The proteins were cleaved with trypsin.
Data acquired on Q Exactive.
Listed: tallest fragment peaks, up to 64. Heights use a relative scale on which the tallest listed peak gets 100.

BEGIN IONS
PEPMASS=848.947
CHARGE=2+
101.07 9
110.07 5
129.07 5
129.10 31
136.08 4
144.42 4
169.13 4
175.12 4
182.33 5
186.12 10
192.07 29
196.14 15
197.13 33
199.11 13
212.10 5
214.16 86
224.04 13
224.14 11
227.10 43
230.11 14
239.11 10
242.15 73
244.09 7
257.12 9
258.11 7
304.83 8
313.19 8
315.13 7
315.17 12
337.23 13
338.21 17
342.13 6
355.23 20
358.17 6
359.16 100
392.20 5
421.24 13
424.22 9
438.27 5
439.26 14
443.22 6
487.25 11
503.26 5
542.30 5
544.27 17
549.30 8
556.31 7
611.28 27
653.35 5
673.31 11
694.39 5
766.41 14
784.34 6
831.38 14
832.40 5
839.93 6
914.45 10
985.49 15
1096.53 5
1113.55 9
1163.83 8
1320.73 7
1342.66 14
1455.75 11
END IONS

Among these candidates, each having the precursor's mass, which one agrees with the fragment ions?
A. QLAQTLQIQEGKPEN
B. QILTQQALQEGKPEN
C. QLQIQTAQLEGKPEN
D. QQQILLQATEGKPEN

The answer is B.

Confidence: 99%
Fragment annotation:
101.07: a1
186.12: int GK
199.11: int PE-CO
212.10: int TQ-H2O
214.16: a2
224.14: b2-H2O
227.10: int PE
230.11: int TQ
242.15: b2
244.09: y2-H2O
257.12: int QQ
258.11: int QE
313.19: int QAL
315.13: int QEG
315.17: int EGK
337.23: b3-H2O
338.21: b3-NH3
342.13: y3-NH3
355.23: b3
358.17: int TQQ
359.16: y3
438.27: b4-H2O
439.26: b4-NH3
443.22: int QEGK
487.25: y4
544.27: y5
673.31: y6
694.39: b6-H2O
766.41: b7-NH3
784.34: y7-NH3
839.93: prec-H2O^2
914.45: y8
985.49: y9
1096.53: y10-NH3
1113.55: y10
1320.73: b12-H2O
1342.66: y12
1455.75: y13